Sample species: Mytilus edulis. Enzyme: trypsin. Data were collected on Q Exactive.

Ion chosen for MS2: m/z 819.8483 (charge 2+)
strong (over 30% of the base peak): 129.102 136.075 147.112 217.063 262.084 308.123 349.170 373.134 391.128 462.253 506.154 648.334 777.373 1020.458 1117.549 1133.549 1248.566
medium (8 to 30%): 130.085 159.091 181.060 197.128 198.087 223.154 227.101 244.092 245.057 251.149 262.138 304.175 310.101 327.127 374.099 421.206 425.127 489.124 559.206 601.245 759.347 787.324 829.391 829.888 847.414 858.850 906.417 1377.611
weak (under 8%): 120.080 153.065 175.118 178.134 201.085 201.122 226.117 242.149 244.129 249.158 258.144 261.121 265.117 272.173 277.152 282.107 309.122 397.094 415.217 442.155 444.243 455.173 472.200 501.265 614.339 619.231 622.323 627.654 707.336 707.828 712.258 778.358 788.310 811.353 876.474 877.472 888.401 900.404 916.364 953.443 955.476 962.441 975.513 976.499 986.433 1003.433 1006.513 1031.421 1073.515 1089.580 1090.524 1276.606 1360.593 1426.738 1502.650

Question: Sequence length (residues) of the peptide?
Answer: It has 13 residues.

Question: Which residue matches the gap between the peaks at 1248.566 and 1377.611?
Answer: The spacing of 129.045 matches glutamate (E), whose residue mass is 129.043.

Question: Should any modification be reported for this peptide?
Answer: Yes. Modification list: oxidation on M1.

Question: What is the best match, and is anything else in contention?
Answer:
1. M[Oxidation]NEDINEEWISDK (prob. 99%)

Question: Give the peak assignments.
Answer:
147.112: y1
262.138: y2
349.170: y3
462.253: y4
648.334: y5
777.373: y6
906.417: y7
1020.458: y8
1133.549: y9
1248.566: y10
1377.611: y11
262.084: b2
391.128: b3
506.154: b4
619.231: b5
129.102: y1-H2O
130.085: y1-NH3
244.129: y2-H2O
444.243: y4-H2O
888.401: y7-H2O
1003.433: y8-NH3
1360.593: y11-NH3
198.087: b2-CH4SO
245.057: b2-NH3
327.127: b3-CH4SO
374.099: b3-NH3
442.155: b4-CH4SO
489.124: b4-NH3
201.122: internal IS
244.092: internal NE
373.134: internal NEE
472.200: internal NEDI
159.091: Imm-W

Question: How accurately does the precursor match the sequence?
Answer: theoretical_mz=819.8512; error=-3.6 ppm.

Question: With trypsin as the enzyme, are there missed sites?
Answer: None.